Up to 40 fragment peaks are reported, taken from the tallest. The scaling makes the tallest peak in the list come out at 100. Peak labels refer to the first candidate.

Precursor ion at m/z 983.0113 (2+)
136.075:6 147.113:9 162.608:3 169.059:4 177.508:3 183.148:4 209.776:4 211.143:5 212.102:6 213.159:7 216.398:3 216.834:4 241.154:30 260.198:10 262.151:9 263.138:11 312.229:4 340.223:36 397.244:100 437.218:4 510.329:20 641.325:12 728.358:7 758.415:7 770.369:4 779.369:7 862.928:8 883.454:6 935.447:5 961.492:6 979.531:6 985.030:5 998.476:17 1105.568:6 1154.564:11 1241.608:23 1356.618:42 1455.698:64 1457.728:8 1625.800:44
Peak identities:
147.113 → y1
260.198 → y2
641.325 → y5
770.369 → y6
883.454 → y7
998.476 → y8
1154.564 → y10
1241.608 → y11
1356.618 → y12
1455.698 → y13
728.358 → y13^2+
1625.800 → y15
862.928 → y16^2+
241.154 → b2
340.223 → b3
397.244 → b4
510.329 → b5
213.159 → a2
312.229 → a3
Proposed sequence: [Formyl]-VIVGIVDSGVDIEHEDLK (very likely)
Explained intensity: 80%; Cleavages seen: 13 of 17; From protein: Subtilase family protein (SAMN05444388_101751, A0A1M5H8U8); Protein positions: 86-103

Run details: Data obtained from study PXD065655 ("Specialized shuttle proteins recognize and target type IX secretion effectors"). Species sampled: Flavobacterium johnsoniae. Recorded for this sample: strain: CJ1827 (streptomycin-resistant derivative of ATCC 17061); material: cell lysate; medium: Casitone Yeast Extract (CYE); extract: anti-GFP co-immunoprecipitation after DSSO cross-linking. The protease used was trypsin. Run on Q Exactive Plus. These are deconvoluted peaks, so an ion of higher charge, the precursor included, can appear at its 1+ m/z.